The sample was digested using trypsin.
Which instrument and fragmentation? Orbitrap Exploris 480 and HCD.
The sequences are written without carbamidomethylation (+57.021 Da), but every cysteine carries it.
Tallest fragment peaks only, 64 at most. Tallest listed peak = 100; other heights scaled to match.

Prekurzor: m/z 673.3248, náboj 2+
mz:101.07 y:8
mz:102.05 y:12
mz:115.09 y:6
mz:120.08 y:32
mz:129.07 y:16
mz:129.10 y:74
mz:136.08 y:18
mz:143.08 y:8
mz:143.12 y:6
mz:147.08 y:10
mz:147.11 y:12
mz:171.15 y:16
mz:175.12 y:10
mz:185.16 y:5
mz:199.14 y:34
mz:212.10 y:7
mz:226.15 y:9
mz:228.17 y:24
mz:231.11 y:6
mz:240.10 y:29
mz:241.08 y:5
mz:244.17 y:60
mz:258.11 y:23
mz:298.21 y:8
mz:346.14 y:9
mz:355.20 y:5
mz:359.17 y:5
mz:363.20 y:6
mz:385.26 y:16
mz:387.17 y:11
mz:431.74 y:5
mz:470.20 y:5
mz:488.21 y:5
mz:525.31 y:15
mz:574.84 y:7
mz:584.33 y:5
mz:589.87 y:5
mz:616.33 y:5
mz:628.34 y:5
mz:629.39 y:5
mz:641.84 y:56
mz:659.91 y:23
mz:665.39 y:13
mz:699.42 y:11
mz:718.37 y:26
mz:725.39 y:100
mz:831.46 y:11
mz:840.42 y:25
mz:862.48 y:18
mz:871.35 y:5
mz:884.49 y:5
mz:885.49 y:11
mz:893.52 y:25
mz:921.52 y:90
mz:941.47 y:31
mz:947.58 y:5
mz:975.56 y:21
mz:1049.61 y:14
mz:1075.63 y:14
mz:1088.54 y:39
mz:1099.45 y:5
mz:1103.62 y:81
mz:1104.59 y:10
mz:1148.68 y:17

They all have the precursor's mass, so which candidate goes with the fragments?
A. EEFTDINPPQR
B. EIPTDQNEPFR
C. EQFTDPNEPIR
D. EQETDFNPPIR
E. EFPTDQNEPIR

EQFTDPNEPIR, choice C. b and y ion matches: 1 for A, 1 for B, 9 for C, 4 for D and 3 for E.

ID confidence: secure
Ion assignments:
| m/z | ion |
|---|---|
| 101.07 | imm(Q) |
| 102.05 | a1 |
| 120.08 | imm(F) |
| 175.12 | y1 |
| 240.10 | b2-18 |
| 241.08 | b2-17 |
| 258.11 | b2 |
| 363.20 | y6^2+ |
| 385.26 | y3 |
| 387.17 | b3-18 |
| 488.21 | b4-18 |
| 628.34 | y5 |
| 725.39 | y6 |
| 840.42 | y7 |
| 941.47 | y8 |
| 1088.54 | y9 |